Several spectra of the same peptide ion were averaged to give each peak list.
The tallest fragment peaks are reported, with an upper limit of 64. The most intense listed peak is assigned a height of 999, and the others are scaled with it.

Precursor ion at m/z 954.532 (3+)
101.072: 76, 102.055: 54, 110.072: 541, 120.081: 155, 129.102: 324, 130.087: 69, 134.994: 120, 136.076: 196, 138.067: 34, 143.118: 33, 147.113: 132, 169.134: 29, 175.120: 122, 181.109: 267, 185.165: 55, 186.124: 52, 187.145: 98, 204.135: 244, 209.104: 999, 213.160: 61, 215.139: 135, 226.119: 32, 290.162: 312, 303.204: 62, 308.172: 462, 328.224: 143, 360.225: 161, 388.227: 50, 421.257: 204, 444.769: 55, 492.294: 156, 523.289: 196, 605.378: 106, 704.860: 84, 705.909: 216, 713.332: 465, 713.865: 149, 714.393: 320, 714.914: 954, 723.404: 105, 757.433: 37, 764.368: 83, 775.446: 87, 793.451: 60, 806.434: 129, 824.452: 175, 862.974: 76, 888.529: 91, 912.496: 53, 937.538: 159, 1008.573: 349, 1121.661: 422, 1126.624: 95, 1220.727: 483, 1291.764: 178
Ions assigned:
209.10 int. HA
714.91 y14++
110.07 imm. H
1220.73 y12
308.17 int. HAV
1121.66 y11
1008.57 y10
129.10 y1-H2O
181.11 int. HA-CO
204.14 y2
705.91 y14-H2O++
421.26 int. HAVI
136.08 imm. Y
523.29 y5
1291.76 y13
824.45 y8
360.23 y4
937.54 y9
215.14 int. LT
147.11 y1
723.40 y7
187.15 int. LT-CO
130.09 y1-NH3
303.20 y3
213.16 int. VI
185.17 int. VI-CO
186.12 y2-H2O
Candidate: M[Oxidation]ARIAGINIPDHKHAVIALTSIYGVGK, 95%
Monoisotopic mass: 2860.5746 Da
Share of listed intensity explained: 69%
Backbone bonds with an ion: 13 of 26
Source protein: Small ribosomal subunit protein uS13 (rpsM, P0A7S9)
Location: 1-27
Taxon: Escherichia coli

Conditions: The sample was taken from Escherichia coli. Spectra were acquired by HCD fragmentation.